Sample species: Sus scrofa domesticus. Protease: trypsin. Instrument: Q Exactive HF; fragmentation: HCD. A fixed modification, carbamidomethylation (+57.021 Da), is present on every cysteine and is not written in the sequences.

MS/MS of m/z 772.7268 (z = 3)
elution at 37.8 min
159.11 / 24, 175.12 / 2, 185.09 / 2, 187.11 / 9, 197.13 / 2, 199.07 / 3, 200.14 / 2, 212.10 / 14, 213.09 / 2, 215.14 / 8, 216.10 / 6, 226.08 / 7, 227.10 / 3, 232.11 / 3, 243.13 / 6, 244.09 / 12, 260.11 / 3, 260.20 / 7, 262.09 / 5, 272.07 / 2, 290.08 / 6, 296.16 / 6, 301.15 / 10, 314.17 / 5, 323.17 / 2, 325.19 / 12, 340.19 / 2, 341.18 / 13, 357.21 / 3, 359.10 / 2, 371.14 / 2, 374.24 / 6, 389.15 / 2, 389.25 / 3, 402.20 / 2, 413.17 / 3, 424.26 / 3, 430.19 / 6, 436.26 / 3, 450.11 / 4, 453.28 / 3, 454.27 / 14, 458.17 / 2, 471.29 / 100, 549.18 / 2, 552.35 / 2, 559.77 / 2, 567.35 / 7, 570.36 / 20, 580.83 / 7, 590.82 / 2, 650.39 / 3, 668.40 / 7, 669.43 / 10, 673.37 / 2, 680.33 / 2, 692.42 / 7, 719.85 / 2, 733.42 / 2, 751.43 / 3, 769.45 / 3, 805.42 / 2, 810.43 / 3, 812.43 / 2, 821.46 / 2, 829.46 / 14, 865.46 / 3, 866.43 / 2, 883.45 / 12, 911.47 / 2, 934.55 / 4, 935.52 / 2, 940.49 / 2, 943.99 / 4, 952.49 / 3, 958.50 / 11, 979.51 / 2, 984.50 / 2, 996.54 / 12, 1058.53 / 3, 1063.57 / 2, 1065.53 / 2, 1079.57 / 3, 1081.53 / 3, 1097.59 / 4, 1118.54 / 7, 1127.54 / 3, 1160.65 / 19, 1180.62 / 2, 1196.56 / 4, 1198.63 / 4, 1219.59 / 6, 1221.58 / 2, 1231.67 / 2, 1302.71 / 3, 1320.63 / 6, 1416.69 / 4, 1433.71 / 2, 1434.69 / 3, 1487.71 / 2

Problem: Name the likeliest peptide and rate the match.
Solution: SVNEPDKLLTTCECVVPNLK (confidence 0.99)

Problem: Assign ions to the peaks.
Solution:
y4: 471.29
a2: 159.11
y5: 570.36
y4-NH3: 454.27
y7: 829.46
int PN: 212.10
int PDK: 341.18
int NE: 244.09
int PNL: 325.19
b8: 883.45
b9: 996.54
y8: 958.50
y6: 669.43
b3: 301.15
b2: 187.11
int LT: 215.14
int NE-H2O: 226.08
y2: 260.20
int PDKLL: 567.35
int PDKLLT: 668.40
y9: 1118.54
int NE-CO: 216.10
y10: 1219.59
int CE: 290.08
y11: 1320.63
b4: 430.19
y3: 374.24
int TC: 262.09
int CEC: 450.11
y16^2+: 943.99
y12-NH3: 1416.69
b11: 1198.63
b10: 1097.59
int EP: 227.10
b10-H2O: 1079.57
y3-NH3: 357.21
int CV-CO: 232.11
y4-H2O: 453.28
int VPNL: 424.26
b4-NH3: 413.17
int CV: 260.11
int CECV: 549.18
b11-H2O: 1180.62
int CE-H2O: 272.07
b11-H2O^2+: 590.82
y9^2+: 559.77
y8-H2O: 940.49
y12: 1433.71
int VP: 197.13
int ECV: 389.15
b8-NH3: 866.43
y18^2+: 1065.53
b9-NH3: 979.51
int PD: 213.09
int PD-CO: 185.09
a4: 402.20
y7-NH3: 812.43
b13: 1487.71